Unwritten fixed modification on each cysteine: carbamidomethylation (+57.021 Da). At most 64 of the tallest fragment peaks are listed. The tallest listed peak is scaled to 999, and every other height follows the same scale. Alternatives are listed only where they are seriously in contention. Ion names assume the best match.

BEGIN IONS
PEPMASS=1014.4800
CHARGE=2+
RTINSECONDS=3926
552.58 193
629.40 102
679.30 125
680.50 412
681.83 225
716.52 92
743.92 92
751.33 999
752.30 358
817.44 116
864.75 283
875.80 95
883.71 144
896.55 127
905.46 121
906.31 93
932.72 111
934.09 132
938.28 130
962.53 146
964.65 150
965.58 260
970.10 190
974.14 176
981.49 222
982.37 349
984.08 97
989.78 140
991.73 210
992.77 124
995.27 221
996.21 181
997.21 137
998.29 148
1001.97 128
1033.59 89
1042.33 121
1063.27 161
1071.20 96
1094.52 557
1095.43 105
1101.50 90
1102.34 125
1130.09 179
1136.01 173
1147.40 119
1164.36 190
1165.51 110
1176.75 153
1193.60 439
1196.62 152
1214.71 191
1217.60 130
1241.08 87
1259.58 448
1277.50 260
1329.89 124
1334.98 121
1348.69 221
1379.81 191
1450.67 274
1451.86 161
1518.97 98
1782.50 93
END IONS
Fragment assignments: 751.33 = y6, 1094.52 = y9, 1259.58 = b11-18, 1193.60 = y10, 680.50 = y5, 752.30 = y6 13C, 1450.67 = y12, 965.58 = y8, 1277.50 = b11, 1348.69 = b12, 1379.81 = y11, 1451.86 = y12 13C, 905.46 = y15(2+), 817.44 = b7-18, 1095.43 = y9 13C
ID: MSLVM[Oxidation]AWVETIAQEM[Oxidation]TR - probable, 85%; else M[Oxidation]SLVMAWVETIAQEM[Oxidation]TR - outside chance, 15%
Same sequence; the site is what is uncertain.
Modified residues: oxidation on M5 and oxidation on M15 | Formula: C86H142N22O28S3 | Theoretical neutral mass: 2026.9526 Da | Error: -3.5 ppm | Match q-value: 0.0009 | Precursor neutral mass: 2026.945 Da

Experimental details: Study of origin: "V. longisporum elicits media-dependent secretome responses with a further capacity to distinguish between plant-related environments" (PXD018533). Organism of origin: Verticillium longisporum. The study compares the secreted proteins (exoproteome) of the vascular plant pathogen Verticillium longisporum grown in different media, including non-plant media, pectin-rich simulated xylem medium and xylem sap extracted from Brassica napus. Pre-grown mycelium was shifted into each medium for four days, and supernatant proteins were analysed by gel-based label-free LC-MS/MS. The sample: strain: Vl43; material: culture supernatant (exoproteome); medium: simulated xylem medium; time: 4 days in test medium after 4 days pre-culture. The proteins were cleaved with trypsin. Precursors were fragmented using CID; instrument: LTQ Orbitrap Velos. Fragment tolerance: 0.5 m/z.